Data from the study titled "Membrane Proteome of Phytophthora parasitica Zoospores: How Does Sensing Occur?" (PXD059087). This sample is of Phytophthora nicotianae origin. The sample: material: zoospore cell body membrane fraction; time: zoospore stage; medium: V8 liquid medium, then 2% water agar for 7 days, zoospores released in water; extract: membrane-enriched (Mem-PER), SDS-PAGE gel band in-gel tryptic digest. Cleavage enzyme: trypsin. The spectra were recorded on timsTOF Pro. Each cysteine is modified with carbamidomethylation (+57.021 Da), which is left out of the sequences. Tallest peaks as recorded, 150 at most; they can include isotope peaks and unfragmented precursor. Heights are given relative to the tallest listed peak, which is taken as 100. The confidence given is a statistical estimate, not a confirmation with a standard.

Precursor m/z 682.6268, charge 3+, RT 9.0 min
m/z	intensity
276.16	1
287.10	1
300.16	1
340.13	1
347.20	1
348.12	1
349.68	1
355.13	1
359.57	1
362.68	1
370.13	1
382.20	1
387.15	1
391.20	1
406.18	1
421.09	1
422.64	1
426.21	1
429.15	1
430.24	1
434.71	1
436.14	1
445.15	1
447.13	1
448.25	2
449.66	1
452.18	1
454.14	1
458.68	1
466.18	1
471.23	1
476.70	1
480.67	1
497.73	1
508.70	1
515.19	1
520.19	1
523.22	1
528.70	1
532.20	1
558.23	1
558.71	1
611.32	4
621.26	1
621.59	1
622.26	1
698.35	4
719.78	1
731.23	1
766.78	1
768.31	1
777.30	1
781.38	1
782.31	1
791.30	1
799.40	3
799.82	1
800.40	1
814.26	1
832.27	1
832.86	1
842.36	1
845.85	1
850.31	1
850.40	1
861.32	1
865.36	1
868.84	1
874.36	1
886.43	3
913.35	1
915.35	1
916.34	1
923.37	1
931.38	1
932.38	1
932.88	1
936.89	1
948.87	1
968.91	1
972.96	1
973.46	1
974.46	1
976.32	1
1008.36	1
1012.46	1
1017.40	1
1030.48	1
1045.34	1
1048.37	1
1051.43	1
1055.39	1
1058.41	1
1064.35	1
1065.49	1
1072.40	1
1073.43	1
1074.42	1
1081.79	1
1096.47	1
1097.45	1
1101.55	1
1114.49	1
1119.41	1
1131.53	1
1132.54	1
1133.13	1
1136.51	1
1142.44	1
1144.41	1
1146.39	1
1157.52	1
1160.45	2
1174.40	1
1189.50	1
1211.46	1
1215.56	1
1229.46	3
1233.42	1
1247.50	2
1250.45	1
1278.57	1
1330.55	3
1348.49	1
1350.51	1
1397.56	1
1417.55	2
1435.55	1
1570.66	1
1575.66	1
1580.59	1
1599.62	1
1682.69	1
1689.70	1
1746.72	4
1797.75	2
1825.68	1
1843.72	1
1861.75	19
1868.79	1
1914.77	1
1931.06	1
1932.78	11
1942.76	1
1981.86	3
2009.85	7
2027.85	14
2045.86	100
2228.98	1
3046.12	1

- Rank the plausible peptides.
  LADGNCHM[+15.9949]TGSSTSYTATR
Estimated probability: 90%
Other contenders: LADGNCH[+15.9949]MTGSSTSYTATR (confidence 5%)
Same sequence; the site is what is uncertain.

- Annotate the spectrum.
  int. DGN: 287.10
b3: 300.16
y3: 347.20
y6^2+: 349.68
y7-18^2+: 391.20
y4-18: 430.24
y8-18^2+: 434.71
int. DGNC: 447.13
y4: 448.25
b8-17^2+: 449.66
b9^2+: 508.70
b10-17^2+: 528.70
y5: 611.32
y17^3+: 621.26
y17^3+ M+1: 621.59
y6: 698.35
b7: 768.31
y7-18: 781.38
b15-17^2+: 791.30
y7: 799.40
b15^2+: 799.82
y7 M+1: 800.40
y8: 886.43
b8: 915.35
y17^2+: 931.38
y9: 973.46
y9 M+1: 974.46
y10-18: 1012.46
y10: 1030.48
b10: 1073.43
y11-17: 1114.49
y11: 1131.53
y11 M+1: 1132.54
b11-18: 1142.44
b11: 1160.45
b12-18: 1229.46
y12: 1278.57
b14-18: 1417.55
b14: 1435.55
y14: 1575.66
y15: 1689.70
y16: 1746.72
y17-64: 1797.75
y17-18: 1843.72
y17: 1861.75
y18-64: 1868.79
y18-18: 1914.77
y18: 1932.78
parent: 2045.86